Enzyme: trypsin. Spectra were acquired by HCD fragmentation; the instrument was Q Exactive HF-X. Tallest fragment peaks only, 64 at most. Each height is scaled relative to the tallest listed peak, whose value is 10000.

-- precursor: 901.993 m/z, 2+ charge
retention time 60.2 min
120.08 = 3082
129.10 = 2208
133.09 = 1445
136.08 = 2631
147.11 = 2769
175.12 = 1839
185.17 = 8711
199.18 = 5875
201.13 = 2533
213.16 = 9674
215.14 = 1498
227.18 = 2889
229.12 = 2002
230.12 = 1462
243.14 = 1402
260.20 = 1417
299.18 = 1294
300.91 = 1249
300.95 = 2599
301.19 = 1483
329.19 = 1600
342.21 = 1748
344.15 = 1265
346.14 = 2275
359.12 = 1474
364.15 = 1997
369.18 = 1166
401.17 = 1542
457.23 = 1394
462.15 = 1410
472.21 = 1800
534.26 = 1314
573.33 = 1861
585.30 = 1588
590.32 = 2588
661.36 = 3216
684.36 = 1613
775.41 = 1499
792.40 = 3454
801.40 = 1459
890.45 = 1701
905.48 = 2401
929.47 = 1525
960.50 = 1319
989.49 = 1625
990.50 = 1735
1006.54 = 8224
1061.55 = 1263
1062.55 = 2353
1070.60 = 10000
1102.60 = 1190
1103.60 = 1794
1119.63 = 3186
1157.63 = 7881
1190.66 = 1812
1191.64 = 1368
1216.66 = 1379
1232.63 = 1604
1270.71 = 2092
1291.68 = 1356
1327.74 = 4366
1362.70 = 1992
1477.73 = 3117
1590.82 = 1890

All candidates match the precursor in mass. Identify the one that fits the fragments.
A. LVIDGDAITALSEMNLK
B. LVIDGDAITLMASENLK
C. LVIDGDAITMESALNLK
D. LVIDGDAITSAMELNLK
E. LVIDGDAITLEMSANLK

The answer is B, LVIDGDAITLMASENLK. The counts of b and y ions that match are 11 for A, 14 for B, 11 for C, 11 for D and 12 for E.

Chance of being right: 99%
Matched peaks:
y1-H2O 129.10
y1 147.11
a2 185.17
b2 213.16
y2 260.20
int DGDA 359.12
int IDGD 401.17
y5 590.32
y6 661.36
b7 684.36
y7 792.40
y8 905.48
y9-NH3 989.49
y9 1006.54
y10-NH3 1102.60
y10 1119.63
y11 1190.66
y13 1362.70
y14 1477.73
y15 1590.82